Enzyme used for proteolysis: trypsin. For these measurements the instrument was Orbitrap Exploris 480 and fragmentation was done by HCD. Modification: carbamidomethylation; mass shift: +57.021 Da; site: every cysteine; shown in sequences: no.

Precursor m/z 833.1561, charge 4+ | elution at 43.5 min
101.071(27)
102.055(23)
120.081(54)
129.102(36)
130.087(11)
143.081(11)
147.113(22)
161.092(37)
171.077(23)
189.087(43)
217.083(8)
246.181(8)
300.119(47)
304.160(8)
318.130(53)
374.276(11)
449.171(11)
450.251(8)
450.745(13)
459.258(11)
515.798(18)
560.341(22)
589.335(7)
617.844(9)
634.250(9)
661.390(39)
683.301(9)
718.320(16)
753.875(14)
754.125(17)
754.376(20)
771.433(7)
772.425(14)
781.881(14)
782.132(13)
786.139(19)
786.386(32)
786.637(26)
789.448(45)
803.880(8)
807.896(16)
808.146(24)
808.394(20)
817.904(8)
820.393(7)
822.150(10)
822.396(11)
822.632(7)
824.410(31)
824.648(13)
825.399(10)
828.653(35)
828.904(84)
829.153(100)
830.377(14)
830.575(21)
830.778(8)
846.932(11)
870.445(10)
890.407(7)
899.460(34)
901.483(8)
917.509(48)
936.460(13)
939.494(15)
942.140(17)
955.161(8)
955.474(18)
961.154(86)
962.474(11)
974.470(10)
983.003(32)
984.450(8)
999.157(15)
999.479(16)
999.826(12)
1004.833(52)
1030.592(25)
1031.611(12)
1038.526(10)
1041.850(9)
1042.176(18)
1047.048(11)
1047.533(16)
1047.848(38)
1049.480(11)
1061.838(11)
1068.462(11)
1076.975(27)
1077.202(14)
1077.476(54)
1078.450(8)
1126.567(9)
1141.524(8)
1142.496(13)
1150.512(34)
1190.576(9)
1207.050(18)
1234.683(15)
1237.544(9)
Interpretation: TSEMGQSTKESAQSGKDNTQGFLQQTGEKVK (very strong)
Mods: none; Elemental formula: C136H225N41O54S; Monoisotopic mass: 3328.5841 Da; Mass error: +3.4 ppm; Explained intensity: 79%; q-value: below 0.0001; Precursor neutral mass: 3328.595 Da
Interpreted peaks: imm. Q at 101.071 | imm. E at 102.055 | imm. F at 120.081 | y1-18 at 129.102 | y1-17 at 130.087 | y1 at 147.113 | a2 at 161.092 | b2-18 at 171.077 | b2 at 189.087 | internal SE at 217.083 | y2 at 246.181 | b3-18 at 300.119 | b3 at 318.130 | y3 at 374.276 | b4 at 449.171 | y8-18^2 at 450.251 | y8-17^2 at 450.745 | y8^2 at 459.258 | y9^2 at 515.798 | y5 at 560.341 | y10^2 at 589.335 | y11^2 at 617.844 | b6 at 634.250 | y6 at 661.390 | b13^2 at 683.301 | b21^3 at 718.320 | y28^4 at 753.875 | y28^4 M+1 at 754.125 | y28^4 M+2 at 754.376 | y7-18 at 771.433 | y7-17 at 772.425 | y29^4 at 786.139 | y29^4 M+1 at 786.386 | y29^4 M+2 at 786.637 | y7 at 789.448 | y30^4 at 807.896 | y30^4 M+1 at 808.146 | y30^4 M+2 at 808.394 | precursor-18^4 at 828.653 | precursor-17^4 at 828.904 | precursor-17^4 M+1 at 829.153 | y15^2 at 846.932 | y24^3 at 870.445 | b25^3 at 890.407 | y25^3 at 899.460 | y8 at 917.509 | y17^2 at 939.494 | y26^3 at 942.140 | y27^3 at 961.154 | y18^2 at 983.003 | y28^3 at 1004.833 | y9 at 1030.592 | y19-17^2 at 1038.526 | y19^2 at 1047.048 | y29^3 at 1047.848 | b30^3 at 1061.838 | b21-17^2 at 1068.462 | b21^2 at 1076.975 | b21^2 M+1 at 1077.476 | b22^2 at 1150.512 | b23^2 at 1207.050 | y11 at 1234.683 | b12 at 1237.544